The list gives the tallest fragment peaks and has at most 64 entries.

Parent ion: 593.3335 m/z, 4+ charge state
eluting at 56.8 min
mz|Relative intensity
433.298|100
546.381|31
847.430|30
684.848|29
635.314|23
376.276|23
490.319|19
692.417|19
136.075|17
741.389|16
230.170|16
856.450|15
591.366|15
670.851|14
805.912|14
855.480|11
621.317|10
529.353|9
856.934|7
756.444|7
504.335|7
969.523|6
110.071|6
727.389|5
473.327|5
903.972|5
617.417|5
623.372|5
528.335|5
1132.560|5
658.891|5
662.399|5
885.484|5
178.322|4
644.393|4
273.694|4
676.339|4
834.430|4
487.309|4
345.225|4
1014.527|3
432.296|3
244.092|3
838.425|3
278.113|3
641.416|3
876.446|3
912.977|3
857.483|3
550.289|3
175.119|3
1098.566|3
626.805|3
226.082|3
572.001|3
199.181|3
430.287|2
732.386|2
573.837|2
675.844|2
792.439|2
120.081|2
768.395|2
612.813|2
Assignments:
433.30,y_2
546.38,y_3
847.43,b_13-H2O(2+)
684.85,b_10(2+)
635.31,b_9(2+)
376.28,y_1
741.39,b_11(2+)
230.17,intact tag
805.91,b_12(2+)
529.35,y_3-NH3
969.52,b_15(2+)
110.07,immonium H
903.97,b_14-H2O(2+)
1132.56,b_8
273.69,y_3(2+)
676.34,b_10-NH3(2+)
876.45,b_6
912.98,b_14(2+)
626.81,b_9-NH3(2+)
732.39,b_11-H2O(2+)
675.84,b_10-H2O(2+)
Leading candidate: GTNDMK[TMT6plex]QQHVIETLIGK[TMT6plex]
Assignment confidence: 99%
Elemental formula: C97[13C]8H178N26[15N]2O31S; Mass error: -3.9 ppm; Intensity explained: 57%; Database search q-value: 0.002; Species: Homo sapiens; Measured neutral mass: 2369.305 Da

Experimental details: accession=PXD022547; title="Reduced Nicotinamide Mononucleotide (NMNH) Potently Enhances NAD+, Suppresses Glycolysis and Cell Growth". Sample organism: Homo sapiens. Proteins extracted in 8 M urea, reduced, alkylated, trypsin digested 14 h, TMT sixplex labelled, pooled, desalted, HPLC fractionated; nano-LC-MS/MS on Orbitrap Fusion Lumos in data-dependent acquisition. Recorded for this sample: material: cultured cells. The protease here was trypsin. Measured on Orbitrap Fusion Lumos (HCD).